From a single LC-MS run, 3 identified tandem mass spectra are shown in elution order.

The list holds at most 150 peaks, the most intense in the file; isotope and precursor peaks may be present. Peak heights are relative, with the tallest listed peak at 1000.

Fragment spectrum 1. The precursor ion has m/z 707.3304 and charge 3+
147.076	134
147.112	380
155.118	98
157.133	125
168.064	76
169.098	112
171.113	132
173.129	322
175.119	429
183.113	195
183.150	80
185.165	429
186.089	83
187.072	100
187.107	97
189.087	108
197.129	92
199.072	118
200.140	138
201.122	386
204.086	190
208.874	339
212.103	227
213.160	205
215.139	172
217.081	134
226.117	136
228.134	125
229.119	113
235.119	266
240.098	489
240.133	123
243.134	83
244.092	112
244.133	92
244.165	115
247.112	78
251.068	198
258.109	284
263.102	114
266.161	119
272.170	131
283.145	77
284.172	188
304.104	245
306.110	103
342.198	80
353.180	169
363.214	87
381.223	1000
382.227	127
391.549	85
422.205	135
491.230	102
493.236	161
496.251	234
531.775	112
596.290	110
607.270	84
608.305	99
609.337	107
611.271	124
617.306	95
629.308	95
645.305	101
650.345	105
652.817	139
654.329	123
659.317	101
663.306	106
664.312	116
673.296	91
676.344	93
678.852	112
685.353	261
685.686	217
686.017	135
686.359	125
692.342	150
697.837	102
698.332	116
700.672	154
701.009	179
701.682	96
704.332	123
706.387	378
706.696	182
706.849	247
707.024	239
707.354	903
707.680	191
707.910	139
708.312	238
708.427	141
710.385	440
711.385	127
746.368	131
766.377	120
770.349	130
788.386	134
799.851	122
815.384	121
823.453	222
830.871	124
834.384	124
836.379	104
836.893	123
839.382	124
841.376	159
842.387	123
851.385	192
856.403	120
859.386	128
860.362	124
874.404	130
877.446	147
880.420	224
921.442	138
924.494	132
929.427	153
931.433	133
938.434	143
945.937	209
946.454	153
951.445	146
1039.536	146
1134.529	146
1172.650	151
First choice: EQLSAM[Oxidation]DQC[Carbamidomethyl]DTITIDPHK as its M+2 isotope
Assignment confidence: 90%
Runners-up: none
Chemical formula: C86H140N24O34S2 | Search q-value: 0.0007 | Observed mass: 2118.969 Da (M+2 peak) | Order taken from the database: E1-Q2, L3-S4, A5-D7, Q8-C9, D10-T11
Annotated peaks: y1 at 147.112, y2 at 284.172, y3 at 381.223, y4 at 496.251, y5 at 609.337, y6 at 710.385, y7 at 823.453, y9 at 1039.536, y11²⁺ at 664.312, y14²⁺ at 830.871, b2 at 258.109, y2-H2O at 266.161, y3-H2O at 363.214, b2-H2O at 240.098, b3-H2O at 353.180, int(SAM[Oxidation]) at 306.110, y3 isotope at 382.227, y6 isotope at 711.385

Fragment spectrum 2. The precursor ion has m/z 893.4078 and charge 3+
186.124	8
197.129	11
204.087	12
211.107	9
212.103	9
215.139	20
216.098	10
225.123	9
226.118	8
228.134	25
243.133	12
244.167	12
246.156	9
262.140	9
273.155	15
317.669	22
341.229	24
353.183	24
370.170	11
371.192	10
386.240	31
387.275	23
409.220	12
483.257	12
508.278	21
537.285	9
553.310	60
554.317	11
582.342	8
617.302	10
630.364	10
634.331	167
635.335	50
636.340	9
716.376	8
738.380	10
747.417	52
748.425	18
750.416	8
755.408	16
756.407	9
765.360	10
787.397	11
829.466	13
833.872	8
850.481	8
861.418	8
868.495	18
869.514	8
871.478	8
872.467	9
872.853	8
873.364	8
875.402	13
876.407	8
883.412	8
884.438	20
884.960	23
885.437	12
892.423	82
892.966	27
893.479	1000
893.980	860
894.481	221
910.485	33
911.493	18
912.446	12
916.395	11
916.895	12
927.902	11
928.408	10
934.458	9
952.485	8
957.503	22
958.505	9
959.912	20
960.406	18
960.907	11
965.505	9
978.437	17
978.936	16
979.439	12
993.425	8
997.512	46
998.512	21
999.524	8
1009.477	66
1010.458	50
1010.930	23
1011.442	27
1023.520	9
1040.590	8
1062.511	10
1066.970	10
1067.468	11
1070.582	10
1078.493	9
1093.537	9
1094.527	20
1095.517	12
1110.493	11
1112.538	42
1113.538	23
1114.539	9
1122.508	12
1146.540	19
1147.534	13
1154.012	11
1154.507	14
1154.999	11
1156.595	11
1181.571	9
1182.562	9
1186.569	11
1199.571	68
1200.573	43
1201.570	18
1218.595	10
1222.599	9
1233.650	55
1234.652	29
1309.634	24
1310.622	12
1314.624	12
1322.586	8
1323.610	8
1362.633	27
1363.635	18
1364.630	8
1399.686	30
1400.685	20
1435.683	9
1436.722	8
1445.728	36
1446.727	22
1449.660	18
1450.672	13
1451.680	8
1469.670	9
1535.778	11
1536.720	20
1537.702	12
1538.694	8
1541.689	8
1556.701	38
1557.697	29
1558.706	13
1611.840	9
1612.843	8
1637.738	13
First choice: ELQSSLTSSGM[Oxidation]SGSYHPFSLETC[Carbamidomethyl]R as its M+1 isotope
Assignment confidence: 90%
Runners-up: none
Chemical formula: C111H173N31O42S2 | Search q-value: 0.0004 | Observed mass: 2677.202 Da (M+1 peak) | Order taken from the database: E1-L2, L6-T7, S9-Y15, P17-F18, S19-R24
Annotated peaks: y6 at 765.360, y8 at 1009.477, y9 at 1146.540, y16²⁺ at 916.395, y17²⁺ at 959.912, y19²⁺ at 1066.970, y20²⁺ at 1110.493, y21²⁺ at 1154.012, b2 at 243.133, b3 at 371.192, y20-CH4SO²⁺ at 1078.493, b2-H2O at 225.123, b3-H2O at 353.183, a2 at 215.139, y16²⁺ isotope at 916.895, y17²⁺ isotope at 960.406, y17²⁺ 2nd isotope at 960.907, y19²⁺ isotope at 1067.468, y9 isotope at 1147.534, y21²⁺ isotope at 1154.507, y21²⁺ 2nd isotope at 1154.999

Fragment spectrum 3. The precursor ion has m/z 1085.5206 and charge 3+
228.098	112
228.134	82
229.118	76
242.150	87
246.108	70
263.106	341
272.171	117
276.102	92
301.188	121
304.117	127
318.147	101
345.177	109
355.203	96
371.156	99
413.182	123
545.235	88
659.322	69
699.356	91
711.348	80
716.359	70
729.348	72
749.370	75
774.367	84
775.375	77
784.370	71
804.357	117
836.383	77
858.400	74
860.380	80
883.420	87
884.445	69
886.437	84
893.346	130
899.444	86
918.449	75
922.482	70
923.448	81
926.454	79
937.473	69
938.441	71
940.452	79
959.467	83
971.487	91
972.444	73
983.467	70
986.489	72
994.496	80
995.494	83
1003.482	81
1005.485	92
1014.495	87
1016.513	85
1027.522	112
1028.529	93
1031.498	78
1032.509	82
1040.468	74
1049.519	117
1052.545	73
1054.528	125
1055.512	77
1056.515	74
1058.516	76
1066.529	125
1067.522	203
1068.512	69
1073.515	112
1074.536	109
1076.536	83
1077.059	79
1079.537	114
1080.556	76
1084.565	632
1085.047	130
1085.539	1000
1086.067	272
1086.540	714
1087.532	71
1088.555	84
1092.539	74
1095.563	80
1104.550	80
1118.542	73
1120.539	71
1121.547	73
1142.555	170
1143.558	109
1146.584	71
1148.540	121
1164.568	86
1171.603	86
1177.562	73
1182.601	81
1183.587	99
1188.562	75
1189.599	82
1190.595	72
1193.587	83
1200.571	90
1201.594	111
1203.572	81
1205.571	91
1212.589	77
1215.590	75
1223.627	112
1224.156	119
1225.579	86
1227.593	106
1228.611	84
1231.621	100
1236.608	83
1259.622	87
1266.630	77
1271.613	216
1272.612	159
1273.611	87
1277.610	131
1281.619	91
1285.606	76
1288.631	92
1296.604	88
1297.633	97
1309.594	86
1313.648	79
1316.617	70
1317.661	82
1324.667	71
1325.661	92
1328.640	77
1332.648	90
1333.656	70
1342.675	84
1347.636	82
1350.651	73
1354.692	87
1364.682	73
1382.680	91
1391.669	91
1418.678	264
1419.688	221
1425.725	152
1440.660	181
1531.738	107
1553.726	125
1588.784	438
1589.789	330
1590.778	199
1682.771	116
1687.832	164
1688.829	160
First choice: SSAVM[Oxidation]ALQEASEAYLVGLFEDTNLC[Carbamidomethyl]AIHAK
Assignment confidence: 90%
Runners-up: none
Chemical formula: C141H224N36O48S2 | Mass error: -7.2 ppm | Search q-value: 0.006 | Observed mass: 3253.540 Da | Order taken from the database: S2-A3, M5-L15, T22-L24, C25-I27, H28-K30
Annotated peaks: y3 at 355.203, y6 at 699.356, y9 at 1027.522, y10 at 1142.555, y11 at 1271.613, y12 at 1418.678, y13 at 1531.738, y14 at 1588.784, y15 at 1687.832, y29³⁺ at 1056.515, b3 at 246.108, b4 at 345.177, y19-H2O²⁺ at 1073.515, y23-NH3²⁺ at 1281.619, b3-H2O at 228.098, b6-H2O at 545.235, precursor-H2O³⁺ at 1079.537, int(AVM[Oxidation]) at 318.147, y9 isotope at 1028.529, y10 isotope at 1143.558, y11 isotope at 1272.612, y11 2nd isotope at 1273.611, y12 isotope at 1419.688, y14 isotope at 1589.789, y15 isotope at 1688.829

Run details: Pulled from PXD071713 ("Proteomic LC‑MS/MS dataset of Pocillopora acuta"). The sample was sourced from Pocillopora acuta. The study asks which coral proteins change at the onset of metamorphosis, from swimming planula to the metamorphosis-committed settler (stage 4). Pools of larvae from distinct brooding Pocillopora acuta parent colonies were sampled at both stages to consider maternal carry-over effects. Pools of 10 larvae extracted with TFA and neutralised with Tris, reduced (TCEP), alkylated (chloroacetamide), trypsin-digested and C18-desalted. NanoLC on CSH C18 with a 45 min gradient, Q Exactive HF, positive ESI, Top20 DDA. Experimental condition: material: whole larvae (pool of 10); time: stage 4 settler. For digestion, trypsin was used. Spectra from Q Exactive HF, fragmentation method HCD.